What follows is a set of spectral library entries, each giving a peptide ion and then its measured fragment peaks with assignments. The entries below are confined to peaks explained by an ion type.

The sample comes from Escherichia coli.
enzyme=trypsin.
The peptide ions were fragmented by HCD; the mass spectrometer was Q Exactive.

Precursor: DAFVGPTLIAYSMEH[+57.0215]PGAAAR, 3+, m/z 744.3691
155.082	143	internal GP
159.076	287	a2
171.113	122	internal PT-28
175.119	277	y1
181.097	240	internal PT-18
187.071	426	b2
199.108	198	internal PT
215.139	115	internal TL
238.118	272	internal GPT-18
256.129	293	internal GPT
294.181	163	internal PTL-18
312.191	187	internal PTL
334.139	695	b3
369.213	157	internal GPTL
542.307	999	y6
623.784	147	y11^2+
659.300	259	y12^2+
715.846	152	y13^2+
736.384	433	y7
865.426	189	y8
996.467	200	y9
1083.499	452	y10
1246.564	470	y11
1317.599	713	y12
1430.686	257	y13
Certainty: good, 90%